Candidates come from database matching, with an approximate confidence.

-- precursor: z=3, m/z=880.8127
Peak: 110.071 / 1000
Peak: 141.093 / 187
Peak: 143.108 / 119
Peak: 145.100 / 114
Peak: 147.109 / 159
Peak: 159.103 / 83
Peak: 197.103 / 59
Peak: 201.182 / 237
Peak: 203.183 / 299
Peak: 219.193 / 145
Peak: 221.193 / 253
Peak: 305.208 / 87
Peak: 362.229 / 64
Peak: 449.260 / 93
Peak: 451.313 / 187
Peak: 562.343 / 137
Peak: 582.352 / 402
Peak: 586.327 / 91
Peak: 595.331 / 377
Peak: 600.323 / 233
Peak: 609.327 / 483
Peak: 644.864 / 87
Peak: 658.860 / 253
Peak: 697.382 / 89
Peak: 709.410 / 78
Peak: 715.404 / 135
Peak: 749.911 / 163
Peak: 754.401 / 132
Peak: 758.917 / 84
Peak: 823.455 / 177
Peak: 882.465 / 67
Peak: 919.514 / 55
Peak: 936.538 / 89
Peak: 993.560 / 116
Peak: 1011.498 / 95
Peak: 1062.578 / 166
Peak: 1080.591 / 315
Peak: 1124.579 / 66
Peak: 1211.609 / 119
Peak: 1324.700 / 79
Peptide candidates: {"[iTRAQ8plex]-GSIFNLGSHVLSLEQGN[Deamidated]MK[iTRAQ8plex]": 0.99}
Chemical formula: C102[13C]14H190N30[15N]2O35S | Calculated mass: 2639.4202 Da | Precursor error: -1.5 ppm | Share of listed intensity explained: 69% | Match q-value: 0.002 | Residues whose order the peaks leave open: none
Explained peaks:
110.071	immonium H
305.208	whole tag
362.229	b1
449.260	b2
451.313	y1
562.343	b3
582.352	y2
600.323	b9-H2O(2+)
609.327	b9(2+)
658.860	b10(2+)
697.382	y3
709.410	b4
715.404	b11(2+)
749.911	b12-H2O(2+)
754.401	y4
758.917	b12(2+)
823.455	b5
882.465	y5
919.514	b6-NH3
936.538	b6
993.560	b7
1011.498	y6
1062.578	b8-H2O
1080.591	b8
1124.579	y7
1211.609	y8
1324.700	y9

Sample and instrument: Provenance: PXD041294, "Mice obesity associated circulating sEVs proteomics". Sample details: organism: Mus musculus; strain: C57BL/6; material: circulating small extracellular vesicles from blood; extract: ultracentrifugation-purified small extracellular vesicles, tryptic peptides; diet: control diet and high fat diet samples mixed (iTRAQ). Protease: trypsin. Acquisition instrument: Q Exactive.